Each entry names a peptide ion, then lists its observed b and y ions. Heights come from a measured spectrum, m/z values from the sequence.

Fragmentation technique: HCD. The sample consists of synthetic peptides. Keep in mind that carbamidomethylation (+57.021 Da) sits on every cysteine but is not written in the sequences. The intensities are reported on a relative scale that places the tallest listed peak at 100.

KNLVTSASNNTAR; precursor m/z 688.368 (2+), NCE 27
175.119 4 y_1
243.145 9 b_2
347.204 1 y_3
356.229 16 b_3
455.298 25 b_4
461.247 1 y_4
556.345 7 b_5
575.290 4 y_5
624.321 4 y_12++
643.377 4 b_6
662.322 16 y_6
714.414 7 b_7
733.359 16 y_7
801.446 1 b_8
820.391 32 y_8
915.489 1 b_9
921.438 100 y_9
1020.507 40 y_10
1133.591 27 y_11
1201.617 1 b_12
1247.634 30 y_12

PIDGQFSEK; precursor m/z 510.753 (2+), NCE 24
147.113 1 y_1
211.144 12 b_2
276.155 1 y_2
326.171 3 b_3
363.187 2 y_3
383.193 1 b_4
462.227 1 y_8++
510.256 3 y_4
511.251 100 b_5
658.320 1 b_6
695.336 5 y_6
745.352 1 b_7
810.363 43 y_7
874.394 1 b_8
923.447 11 y_8

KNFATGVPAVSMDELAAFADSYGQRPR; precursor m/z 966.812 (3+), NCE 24
243.145 4 b_2
272.172 1 y_2
390.214 5 b_3
432.228 16 y_7++
461.251 6 b_4
562.298 8 b_5
619.320 2 b_6
718.388 32 b_7
726.373 1 y_13++
790.894 5 y_14++
848.408 1 y_15++
851.927 1 b_17++
863.448 3 y_7
957.444 4 y_17++
978.475 1 y_8
985.547 1 b_10
1006.978 2 y_18++
1042.497 2 y_19++
1091.023 100 y_20++
1140.557 5 y_21++
1143.541 1 b_22++
1169.068 22 y_22++
1219.592 20 y_23++
1236.081 4 b_24++
1255.111 12 y_24++
1314.132 1 b_25++
1328.645 15 y_25++
1385.666 11 y_26++

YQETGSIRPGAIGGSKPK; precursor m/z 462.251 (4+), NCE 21
147.113 9 y_1
244.166 4 y_2
258.661 8 y_5++
287.171 48 y_6++
292.129 45 b_2
343.713 7 y_7++
372.261 3 y_3
421.172 9 b_3
442.261 6 y_14+++
459.293 6 y_4
475.944 21 y_15+++
516.314 18 y_5
518.958 34 y_16+++
534.320 7 y_11++
545.270 7 b_10++
561.644 17 y_17+++
567.297 5 b_17+++
573.336 82 y_6
580.788 100 b_11++
590.862 6 y_12++
634.378 4 y_13++
637.330 14 b_12++
662.888 23 y_14++
665.841 4 b_13++
686.420 2 y_7
713.412 6 y_15++

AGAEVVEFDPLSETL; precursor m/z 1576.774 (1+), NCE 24
329.146 2 b_4
428.214 11 b_5
449.224 2 y_4
527.282 17 b_6
656.325 21 b_7
659.361 89 y_6
774.388 31 y_7
803.393 37 b_8
918.420 100 b_9
921.456 19 y_8
1015.473 4 b_10
1050.499 26 y_9
1128.557 40 b_11
1149.567 17 y_10
1215.589 27 b_12
1248.636 5 y_11
1344.632 44 b_13
1377.678 3 y_12
1445.679 40 b_14
1448.716 2 y_13

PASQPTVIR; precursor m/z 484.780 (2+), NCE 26
169.097 38 b_2
175.119 5 y_1
256.129 13 b_3
288.203 3 y_2
293.190 3 y_5++
384.188 22 b_4
387.271 1 y_3
400.735 1 y_7++
488.319 4 y_4
582.288 1 b_6
585.372 100 y_5
681.357 1 b_7
713.430 15 y_6
794.441 1 b_8
800.462 81 y_7
871.500 34 y_8

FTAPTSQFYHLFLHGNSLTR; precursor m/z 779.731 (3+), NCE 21
175.119 2 y_1
249.123 20 b_2
320.160 6 b_3
392.707 6 y_7++
449.249 1 y_8++
518.261 1 b_5
522.783 2 y_9++
579.325 3 y_10++
590.326 1 y_5
605.293 1 b_6
647.347 7 y_6
647.854 3 y_11++
729.386 4 y_12++
777.393 3 b_13++
784.406 6 y_7
802.920 7 y_13++
845.922 5 b_14++
866.950 5 y_14++
874.433 1 b_15++
897.490 2 y_8
910.466 7 y_15++
960.989 8 y_16++
1009.516 100 y_17++
1031.513 1 b_18++
1044.558 2 y_9
1045.034 44 y_18++
1095.558 8 y_19++

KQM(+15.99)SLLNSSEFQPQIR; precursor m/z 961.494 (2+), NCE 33
175.119 33 y_1
257.161 11 b_2
288.203 6 y_2
416.262 8 y_3
513.314 100 y_4
604.312 12 b_5
641.373 14 y_5
717.396 18 b_6
788.441 23 y_6
831.439 6 b_7
917.484 25 y_7
918.471 6 b_8
1004.516 37 y_8
1005.503 11 b_9
1091.548 58 y_9
1205.591 93 y_10
1281.614 6 b_11
1318.675 80 y_11
1409.673 5 b_12
1431.759 19 y_12
1518.791 35 y_13
1665.827 5 y_14